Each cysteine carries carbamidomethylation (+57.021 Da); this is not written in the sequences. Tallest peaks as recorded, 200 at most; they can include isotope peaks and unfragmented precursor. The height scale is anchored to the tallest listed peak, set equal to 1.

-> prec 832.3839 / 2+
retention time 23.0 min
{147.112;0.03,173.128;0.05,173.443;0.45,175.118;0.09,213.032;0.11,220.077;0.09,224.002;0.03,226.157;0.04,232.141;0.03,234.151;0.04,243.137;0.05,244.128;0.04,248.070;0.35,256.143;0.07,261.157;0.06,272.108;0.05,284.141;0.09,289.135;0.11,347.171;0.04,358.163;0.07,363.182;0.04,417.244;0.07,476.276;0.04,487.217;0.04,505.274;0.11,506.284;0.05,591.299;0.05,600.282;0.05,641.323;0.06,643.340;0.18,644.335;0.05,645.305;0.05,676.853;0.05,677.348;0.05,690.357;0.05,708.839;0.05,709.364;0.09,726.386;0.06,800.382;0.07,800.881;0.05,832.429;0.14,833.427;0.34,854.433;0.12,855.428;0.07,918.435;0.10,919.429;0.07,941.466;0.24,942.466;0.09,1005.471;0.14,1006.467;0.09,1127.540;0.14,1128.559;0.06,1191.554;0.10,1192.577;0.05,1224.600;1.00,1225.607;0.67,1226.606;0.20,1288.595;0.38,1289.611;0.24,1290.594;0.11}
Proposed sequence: SCKPWSGAM[Oxidation]PEIER
Estimated confidence: 99%
Chemical formula: C70H110N20O23S2; Share of listed intensity explained: 57%; Backbone bonds with an ion: 8 of 13; Protein match: R-phenyllactate dehydratase, medium subunit (fldB, D5RC20); Position in protein: 357-370; Measured neutral mass: 1662.753 Da
Matched peaks:
- y1 +R, 175.118
- y3 +IE, 417.244
- y5 +PE, 643.340
- y8 +GAM[Oxidation], 918.435
- y9 +S, 1005.471
- y10 +W, 1191.554
- y11 +P, 1288.595
- y12 2+ +K, 708.839
- b2 +SC, 248.070
- y8-CH4SO, 854.433
- y9-CH4SO, 941.466
- y10-CH4SO, 1127.540
- y11-CH4SO, 1224.600
- y12-CH4SO 2+, 676.853
- a2, 220.077
- precursor-CH4SO 2+, 800.382
- precursor-CH4SO 2+ M+1, 800.881
- y9-CH4SO M+1, 942.466
- y9 M+1, 1006.467
- y11-CH4SO M+1, 1225.607
- y11-CH4SO M+2, 1226.606

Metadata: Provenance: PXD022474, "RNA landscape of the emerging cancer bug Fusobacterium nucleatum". Organism of origin: Fusobacterium nucleatum subsp. nucleatum ATCC 23726. The peptides result from digestion with trypsin. MS/MS on Orbitrap Fusion, fragmentation by HCD.